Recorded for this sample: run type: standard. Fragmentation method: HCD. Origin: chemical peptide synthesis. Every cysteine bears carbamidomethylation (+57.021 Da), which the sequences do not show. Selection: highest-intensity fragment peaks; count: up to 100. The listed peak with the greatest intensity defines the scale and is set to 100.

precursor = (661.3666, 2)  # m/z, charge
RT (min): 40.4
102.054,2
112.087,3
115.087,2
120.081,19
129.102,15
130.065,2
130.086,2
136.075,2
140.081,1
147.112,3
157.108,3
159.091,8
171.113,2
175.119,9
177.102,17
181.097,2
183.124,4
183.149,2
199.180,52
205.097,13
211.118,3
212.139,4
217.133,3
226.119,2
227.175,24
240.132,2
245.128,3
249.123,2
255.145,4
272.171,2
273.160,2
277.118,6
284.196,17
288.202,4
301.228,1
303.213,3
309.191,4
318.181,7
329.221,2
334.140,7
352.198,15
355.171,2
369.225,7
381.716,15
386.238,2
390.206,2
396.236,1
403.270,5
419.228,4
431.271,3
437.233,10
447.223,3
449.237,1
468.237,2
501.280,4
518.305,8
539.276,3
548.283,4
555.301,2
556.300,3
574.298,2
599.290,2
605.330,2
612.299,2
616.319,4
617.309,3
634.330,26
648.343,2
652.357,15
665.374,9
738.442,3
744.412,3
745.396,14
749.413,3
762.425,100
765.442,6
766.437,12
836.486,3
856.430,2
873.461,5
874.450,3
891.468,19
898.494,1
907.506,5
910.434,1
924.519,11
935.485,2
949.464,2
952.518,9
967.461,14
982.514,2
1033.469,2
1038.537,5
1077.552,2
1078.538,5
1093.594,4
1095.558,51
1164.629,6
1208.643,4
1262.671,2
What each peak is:
147.11 y1
303.21 y2
518.31 y4
665.37 y5
762.43 y6
381.72 y6 2+
1038.54 y8
1095.56 y9
548.28 y9 2+
1208.64 y10
227.18 b2
284.20 b3
891.47 b8
129.10 y1-H2O
130.09 y1-NH3
501.28 y4-NH3
648.34 y5-NH3
744.41 y6-H2O
745.40 y6-NH3
874.45 y7-NH3
437.23 y7-H2O 2+
1077.55 y9-H2O
1078.54 y9-NH3
539.28 y9-H2O 2+
199.18 a2
652.36 p-H2O 2+
171.11 internal LG
177.10 internal GF-CO
205.10 internal GF
217.13 internal PF-CO
245.13 internal PF
249.12 internal FE-CO
277.12 internal FE
318.18 internal LGF
334.14 internal GFE
447.22 internal LGFE
616.32 internal PFSQR
102.05 E immonium
112.09 R-NH3 immonium
120.08 F immonium
Hits:
* LLGFEPFSQRK (confidence 99%)
Mods: none
Chemical formula: C62H96N16O16
Calculated monoisotopic mass: 1320.7190 Da
Share of listed intensity explained: 66%
Precursor neutral mass: 1320.719 Da
Residues the ladder does not order: F4-E5
Likely interfering peptide: RAWAAPLWPPR, 2+, precursor 660.87. Ions: y1 175.12, y2 272.17, y3 369.23, y4 555.30, b5 556.30, y6 765.44, b7 766.44, b8 952.52, y9 1093.59, y10 1164.63